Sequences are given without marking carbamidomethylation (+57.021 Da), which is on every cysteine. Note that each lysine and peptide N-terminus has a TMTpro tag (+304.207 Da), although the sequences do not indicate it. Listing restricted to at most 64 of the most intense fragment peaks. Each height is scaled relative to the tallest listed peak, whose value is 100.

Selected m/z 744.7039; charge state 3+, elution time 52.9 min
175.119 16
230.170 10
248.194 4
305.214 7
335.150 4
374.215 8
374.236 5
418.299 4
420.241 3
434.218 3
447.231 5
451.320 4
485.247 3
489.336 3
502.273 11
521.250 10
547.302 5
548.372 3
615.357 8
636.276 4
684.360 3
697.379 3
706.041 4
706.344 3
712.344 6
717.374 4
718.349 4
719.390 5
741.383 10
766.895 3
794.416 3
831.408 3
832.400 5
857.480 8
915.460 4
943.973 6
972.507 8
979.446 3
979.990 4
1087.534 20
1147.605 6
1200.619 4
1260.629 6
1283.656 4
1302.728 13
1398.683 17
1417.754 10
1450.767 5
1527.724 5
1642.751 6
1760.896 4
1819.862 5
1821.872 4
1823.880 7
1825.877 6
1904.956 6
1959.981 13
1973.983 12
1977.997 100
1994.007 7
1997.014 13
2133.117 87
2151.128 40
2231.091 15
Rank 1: S[Phospho]VEDDKEGHLVCR
Certainty: firm, 99%
PTMs: phosphorylation on S1; Calculated mass: 2231.0903 Da; Matched intensity: 16%; Backbone bonds with an ion: 11 of 12; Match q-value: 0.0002; Protein: Dual specificity protein kinase CLK3 (Clk3, O35492); Position in protein: 135-147; Protein's organism: Mus musculus; Neutral mass: 2231.090 Da
Fragment assignments:
175.119 16 y1
230.170 10 ?
248.194 4 ?
305.214 7 whole tag
335.150 4 y2
374.215 8 ?
374.236 5 ?
418.299 4 ?
420.241 3 ?
434.218 3 y3
447.231 5 ?
451.320 4 ?
485.247 3 ?
489.336 3 ?
502.273 11 ?
521.250 10 ?
547.302 5 y4
548.372 3 ?
615.357 8 ?
636.276 4 ?
684.360 3 y5
697.379 3 b7-H3PO4^2
706.041 4 ?
706.344 3 ?
712.344 6 ?
717.374 4 b4-H3PO4
718.349 4 ?
719.390 5 ?
741.383 10 y6
766.895 3 y10^2
794.416 3 b9-H3PO4^2
831.408 3 y11^2
832.400 5 b5-H3PO4
857.480 8 ?
915.460 4 ?
943.973 6 ?
972.507 8 ?
979.446 3 ?
979.990 4 ?
1087.534 20 ?
1147.605 6 ?
1200.619 4 ?
1260.629 6 ?
1283.656 4 ?
1302.728 13 y8
1398.683 17 ?
1417.754 10 y9
1450.767 5 b8-H3PO4
1527.724 5 ?
1642.751 6 ?
1760.896 4 y12
1819.862 5 ?
1821.872 4 ?
1823.880 7 ?
1825.877 6 ?
1904.956 6 ?
1959.981 13 ?
1973.983 12 ?
1977.997 100 ?
1994.007 7 ?
1997.014 13 ?
2133.117 87 ?
2151.128 40 ?
2231.091 15 ?

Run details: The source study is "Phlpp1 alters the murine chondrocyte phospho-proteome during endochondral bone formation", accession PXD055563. Origin (species): Mus musculus. Cell lysis in SDS/TEAB, S-trap trypsin digestion, TMTpro labelling, basic pH fractionation into 12 concatenated fractions; part analysed as total proteome, rest Fe-NTA phosphopeptide enriched; nanoLC C18 120 min gradient, Orbitrap Eclipse DDA. Sample conditions: material: chondrocytes; extract: phosphopeptide enriched (Fe-NTA); fraction: 10. The protease used was trypsin.